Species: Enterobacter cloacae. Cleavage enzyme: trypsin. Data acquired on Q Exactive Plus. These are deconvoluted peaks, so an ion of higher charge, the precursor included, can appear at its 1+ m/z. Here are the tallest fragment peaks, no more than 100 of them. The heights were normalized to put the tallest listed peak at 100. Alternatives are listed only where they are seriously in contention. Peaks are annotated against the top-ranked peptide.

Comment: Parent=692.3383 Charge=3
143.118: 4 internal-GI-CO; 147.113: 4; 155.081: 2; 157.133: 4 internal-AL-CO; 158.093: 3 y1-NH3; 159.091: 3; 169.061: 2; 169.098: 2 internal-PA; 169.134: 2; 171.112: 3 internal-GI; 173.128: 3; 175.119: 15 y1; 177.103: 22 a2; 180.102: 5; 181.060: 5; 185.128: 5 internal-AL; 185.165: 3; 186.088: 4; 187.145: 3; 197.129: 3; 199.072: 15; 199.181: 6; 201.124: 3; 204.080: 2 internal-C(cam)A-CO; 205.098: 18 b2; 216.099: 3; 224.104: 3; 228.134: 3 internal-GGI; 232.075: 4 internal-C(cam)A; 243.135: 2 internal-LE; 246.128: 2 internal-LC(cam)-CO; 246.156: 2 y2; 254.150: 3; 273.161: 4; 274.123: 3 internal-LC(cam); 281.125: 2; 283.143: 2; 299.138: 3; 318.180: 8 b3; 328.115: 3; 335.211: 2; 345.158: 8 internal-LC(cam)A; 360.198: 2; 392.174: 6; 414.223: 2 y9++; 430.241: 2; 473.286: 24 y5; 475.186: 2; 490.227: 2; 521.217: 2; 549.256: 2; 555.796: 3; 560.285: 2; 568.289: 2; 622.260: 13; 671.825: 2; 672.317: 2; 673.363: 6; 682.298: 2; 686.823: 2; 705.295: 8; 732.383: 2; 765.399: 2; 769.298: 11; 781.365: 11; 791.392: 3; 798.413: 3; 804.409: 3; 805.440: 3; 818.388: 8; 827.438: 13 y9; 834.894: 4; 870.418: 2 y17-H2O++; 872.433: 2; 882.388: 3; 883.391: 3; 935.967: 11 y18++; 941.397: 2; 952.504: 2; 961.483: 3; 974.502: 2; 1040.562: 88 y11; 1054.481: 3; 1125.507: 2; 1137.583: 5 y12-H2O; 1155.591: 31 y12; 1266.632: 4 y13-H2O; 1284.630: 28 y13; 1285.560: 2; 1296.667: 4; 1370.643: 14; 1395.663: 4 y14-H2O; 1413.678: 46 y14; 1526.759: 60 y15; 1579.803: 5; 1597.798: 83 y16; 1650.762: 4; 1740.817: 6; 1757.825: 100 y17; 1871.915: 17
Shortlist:
* GFLC(cam)ALEEN(deam)GRPAADGGIAR [0.99]
PTMs: carbamidomethylation on C4 and deamidation on N9 | Chemical formula: C87H139N27O30S | Explained intensity: 69% | Bonds covered: 12 of 19 | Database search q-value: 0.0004 | Measured neutral mass: 2073.993 Da